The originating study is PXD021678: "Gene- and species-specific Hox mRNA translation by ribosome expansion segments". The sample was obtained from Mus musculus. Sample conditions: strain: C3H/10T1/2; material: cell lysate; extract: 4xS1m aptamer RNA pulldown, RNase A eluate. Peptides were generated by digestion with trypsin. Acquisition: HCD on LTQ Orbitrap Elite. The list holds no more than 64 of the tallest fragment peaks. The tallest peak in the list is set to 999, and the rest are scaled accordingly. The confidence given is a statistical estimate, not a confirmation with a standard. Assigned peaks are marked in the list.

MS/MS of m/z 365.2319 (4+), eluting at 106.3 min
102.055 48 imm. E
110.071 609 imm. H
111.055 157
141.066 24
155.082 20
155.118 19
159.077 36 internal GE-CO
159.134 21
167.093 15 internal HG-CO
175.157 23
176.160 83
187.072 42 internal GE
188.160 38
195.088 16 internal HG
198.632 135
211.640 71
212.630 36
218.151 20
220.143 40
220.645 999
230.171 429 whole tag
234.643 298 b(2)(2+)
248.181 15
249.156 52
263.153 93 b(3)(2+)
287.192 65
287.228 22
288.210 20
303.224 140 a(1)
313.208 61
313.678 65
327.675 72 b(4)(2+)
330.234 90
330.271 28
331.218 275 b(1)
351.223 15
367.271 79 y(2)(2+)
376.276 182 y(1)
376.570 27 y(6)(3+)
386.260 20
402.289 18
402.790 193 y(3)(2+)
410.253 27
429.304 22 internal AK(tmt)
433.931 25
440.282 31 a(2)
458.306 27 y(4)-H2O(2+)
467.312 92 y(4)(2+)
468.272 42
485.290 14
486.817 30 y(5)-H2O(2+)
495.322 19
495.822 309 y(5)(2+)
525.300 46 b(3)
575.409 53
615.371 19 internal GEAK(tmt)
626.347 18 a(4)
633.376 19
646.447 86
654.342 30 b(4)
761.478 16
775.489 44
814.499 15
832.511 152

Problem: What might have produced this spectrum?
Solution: (tmt)-THGEAK(tmt)K(tmt) (near certain, 99%)

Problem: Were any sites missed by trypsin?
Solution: Missed cleavage count: 1; located after K6.

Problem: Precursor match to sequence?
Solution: m/z calculated: 365.2315. Resulting error: +1.0 ppm.

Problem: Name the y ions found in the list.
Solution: y1, y2, y3, y4, y5 and y6.